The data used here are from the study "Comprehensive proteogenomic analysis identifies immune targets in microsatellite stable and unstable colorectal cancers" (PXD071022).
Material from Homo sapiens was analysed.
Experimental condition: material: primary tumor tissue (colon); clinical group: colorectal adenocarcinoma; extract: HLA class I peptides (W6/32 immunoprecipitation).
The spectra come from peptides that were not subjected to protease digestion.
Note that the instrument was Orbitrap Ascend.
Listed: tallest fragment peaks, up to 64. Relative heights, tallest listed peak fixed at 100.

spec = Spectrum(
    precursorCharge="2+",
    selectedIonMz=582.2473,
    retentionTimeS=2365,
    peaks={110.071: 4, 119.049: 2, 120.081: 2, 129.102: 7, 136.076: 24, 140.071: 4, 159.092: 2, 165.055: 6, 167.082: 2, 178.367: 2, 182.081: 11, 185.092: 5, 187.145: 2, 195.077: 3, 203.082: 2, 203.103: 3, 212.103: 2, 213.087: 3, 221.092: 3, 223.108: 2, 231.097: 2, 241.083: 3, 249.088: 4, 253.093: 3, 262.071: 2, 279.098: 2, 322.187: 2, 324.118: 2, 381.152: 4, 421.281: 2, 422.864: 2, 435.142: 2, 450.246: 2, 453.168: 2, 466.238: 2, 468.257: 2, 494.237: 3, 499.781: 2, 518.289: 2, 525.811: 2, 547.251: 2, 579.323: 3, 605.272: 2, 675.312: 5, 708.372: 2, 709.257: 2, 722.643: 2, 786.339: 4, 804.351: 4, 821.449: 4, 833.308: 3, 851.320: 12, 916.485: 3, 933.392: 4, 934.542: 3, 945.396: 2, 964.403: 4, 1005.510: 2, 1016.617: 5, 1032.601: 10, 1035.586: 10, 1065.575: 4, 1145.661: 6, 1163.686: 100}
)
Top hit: ETEEGAHDLY - 99%
Mods: none
Elemental formula: C49H70N12O21
Matched intensity: 26%
Precursor neutral mass: 1162.480 Da
Peak assignments: 110.071 -> Imm-H | 136.076 -> Imm-Y | 182.081 -> y(1) | 203.103 -> a(2) | 213.087 -> b(2)-H2O | 231.097 -> b(2) | 381.152 -> int GAHD | 547.251 -> y(4) | 675.312 -> y(6) | 786.339 -> y(7)-H2O | 804.351 -> y(7) | 851.320 -> b(8)-H2O | 933.392 -> y(8) | 964.403 -> b(9)-H2O
Likely interfering peptide: KTLIEKERF, charge 2, m/z 582.34; its peaks: 322.187 -> y(2) | 579.323 -> y(4) | 708.372 -> y(5) | 821.449 -> y(6) | 1035.586 -> y(8)